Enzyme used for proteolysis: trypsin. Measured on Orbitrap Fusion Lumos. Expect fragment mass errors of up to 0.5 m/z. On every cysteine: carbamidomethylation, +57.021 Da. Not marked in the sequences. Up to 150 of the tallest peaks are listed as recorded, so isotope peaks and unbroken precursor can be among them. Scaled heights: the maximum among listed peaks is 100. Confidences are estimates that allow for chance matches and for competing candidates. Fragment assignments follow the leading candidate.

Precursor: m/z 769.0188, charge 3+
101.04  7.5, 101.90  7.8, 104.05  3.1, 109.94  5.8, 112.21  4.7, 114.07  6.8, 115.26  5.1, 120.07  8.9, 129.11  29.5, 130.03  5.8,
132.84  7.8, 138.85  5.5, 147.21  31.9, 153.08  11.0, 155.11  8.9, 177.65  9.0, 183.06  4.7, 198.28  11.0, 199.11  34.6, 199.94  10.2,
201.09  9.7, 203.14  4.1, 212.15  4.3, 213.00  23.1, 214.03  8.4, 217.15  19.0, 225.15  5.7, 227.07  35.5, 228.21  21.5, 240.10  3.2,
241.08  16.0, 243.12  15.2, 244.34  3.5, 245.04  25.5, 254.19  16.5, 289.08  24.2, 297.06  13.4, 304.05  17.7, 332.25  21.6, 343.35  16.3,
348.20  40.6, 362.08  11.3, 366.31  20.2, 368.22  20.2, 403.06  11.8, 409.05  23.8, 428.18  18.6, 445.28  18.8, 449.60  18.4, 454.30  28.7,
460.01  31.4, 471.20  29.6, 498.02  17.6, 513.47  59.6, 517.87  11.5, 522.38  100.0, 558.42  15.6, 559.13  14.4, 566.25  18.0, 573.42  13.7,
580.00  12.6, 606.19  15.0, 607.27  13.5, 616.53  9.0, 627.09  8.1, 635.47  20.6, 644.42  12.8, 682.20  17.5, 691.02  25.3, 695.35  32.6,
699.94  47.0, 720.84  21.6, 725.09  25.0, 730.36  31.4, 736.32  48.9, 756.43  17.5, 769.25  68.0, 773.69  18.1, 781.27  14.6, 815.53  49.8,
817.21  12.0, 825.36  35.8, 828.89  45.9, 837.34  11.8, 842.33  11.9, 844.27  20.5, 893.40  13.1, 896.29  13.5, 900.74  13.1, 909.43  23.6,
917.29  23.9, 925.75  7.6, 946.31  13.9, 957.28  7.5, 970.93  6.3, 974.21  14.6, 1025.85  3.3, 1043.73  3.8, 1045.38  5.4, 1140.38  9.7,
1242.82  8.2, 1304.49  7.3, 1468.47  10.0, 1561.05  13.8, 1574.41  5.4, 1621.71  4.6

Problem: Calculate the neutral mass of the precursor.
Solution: Applying (m/z − 1.00728) × 3 yields 2304.035 Da.

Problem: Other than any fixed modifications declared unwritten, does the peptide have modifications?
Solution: No, nothing to report.

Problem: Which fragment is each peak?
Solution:
- y(9)^2+, 522.38
- y(7), 815.53
- y(12)-H2O^2+, 699.94
- b(2)-H2O, 227.07
- y(1), 147.21
- y(4), 460.01
- y(1)-H2O, 129.11
- b(2), 245.04
- y(15)^2+, 917.29
- y(3), 332.25
- a(2), 217.15
- y(13)^2+, 773.69
- y(8), 946.31
- y(5), 573.42
- y(11)^2+, 644.42
- y(10)^2+, 580.00
- y(14)^2+, 837.34
- a(1), 101.90
- y(9), 1043.73
- immonium M, 104.05

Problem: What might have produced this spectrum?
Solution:
- EDLNCQEEEDPMNKLKGQK | very high, 99%

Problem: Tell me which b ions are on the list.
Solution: b2.